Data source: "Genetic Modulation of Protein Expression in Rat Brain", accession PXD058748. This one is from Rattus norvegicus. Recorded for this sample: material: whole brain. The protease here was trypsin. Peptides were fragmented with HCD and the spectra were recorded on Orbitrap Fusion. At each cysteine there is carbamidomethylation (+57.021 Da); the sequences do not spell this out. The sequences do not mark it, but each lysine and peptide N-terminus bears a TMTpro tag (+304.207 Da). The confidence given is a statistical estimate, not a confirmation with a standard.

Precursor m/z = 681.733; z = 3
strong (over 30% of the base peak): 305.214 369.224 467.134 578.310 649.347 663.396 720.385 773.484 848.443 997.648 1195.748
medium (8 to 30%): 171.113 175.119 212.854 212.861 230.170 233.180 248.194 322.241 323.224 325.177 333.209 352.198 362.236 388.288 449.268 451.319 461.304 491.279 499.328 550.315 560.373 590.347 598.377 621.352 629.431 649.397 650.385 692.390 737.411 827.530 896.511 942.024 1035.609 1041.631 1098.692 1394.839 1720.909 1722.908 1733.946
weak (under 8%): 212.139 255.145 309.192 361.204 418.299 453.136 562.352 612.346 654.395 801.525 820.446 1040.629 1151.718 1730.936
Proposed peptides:
- GSEAAQPTPVKPPR	99%
PTMs: only the fixed ones
Elemental formula: C78[13C]14H153N21[15N]4O26
Intensity explained: 53%
Bond coverage: 11 of 13
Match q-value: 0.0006
Measured neutral mass: 2042.177 Da
Order not fixed by the main ion series: P9-V10
Matched peaks: 175.119 = y1, 255.145 = y2-NH3, 305.214 = tag ion, 352.198 = y3-NH3, 362.236 = b1, 369.224 = y3, 449.268 = b2, 499.328 = y6++, 550.315 = a3, 578.310 = b3, 598.377 = y8++, 621.352 = a4, 629.431 = int(PVK), 649.347 = b4, 692.390 = a5, 720.385 = b5, 801.525 = y4, 820.446 = a6, 827.530 = int(PTPVK), 848.443 = b6, 997.648 = y6, 1098.692 = y7, 1195.748 = y8, 1394.839 = y10